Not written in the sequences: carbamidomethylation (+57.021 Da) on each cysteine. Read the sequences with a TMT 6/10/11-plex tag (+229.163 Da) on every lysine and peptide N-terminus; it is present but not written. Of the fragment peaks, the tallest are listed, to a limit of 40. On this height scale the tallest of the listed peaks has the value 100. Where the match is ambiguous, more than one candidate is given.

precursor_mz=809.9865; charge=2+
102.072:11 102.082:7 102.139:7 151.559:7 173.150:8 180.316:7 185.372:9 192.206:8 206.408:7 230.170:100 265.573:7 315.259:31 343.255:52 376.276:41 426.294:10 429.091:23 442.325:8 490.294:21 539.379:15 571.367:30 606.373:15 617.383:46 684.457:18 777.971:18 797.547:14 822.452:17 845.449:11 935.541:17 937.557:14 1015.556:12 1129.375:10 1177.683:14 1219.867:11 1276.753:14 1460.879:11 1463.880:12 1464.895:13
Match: IVELLSETEK
Confidence: firm, 99%
Chemical formula: C67[13C]8H129N13[15N]2O23; Share of listed intensity explained: 40%; Bonds covered: 7 of 9; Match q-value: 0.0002; Order not fixed by the main ion series: S6-E7, T8-E9
Ion assignments:
  343.255 b1
  376.276 y1
  315.259 a1
  571.367 b3
  684.457 b4
  822.452 y5
  935.541 y6
  606.373 y3
  1276.753 y9
  797.547 b5
  1177.683 y8
  442.325 b2

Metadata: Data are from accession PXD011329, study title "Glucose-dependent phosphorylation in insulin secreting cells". Sample organism: Rattus norvegicus. Conditions of this sample: strain: INS-1E; material: cell lysate; medium: Krebs-Ringer bicarbonate HEPES buffer; multiplexed conditions: high glucose 16.7 mM and low glucose 2.5 mM at 5, 30 and 60 min. enzyme=trypsin. Analysis was carried out on LTQ Orbitrap Elite.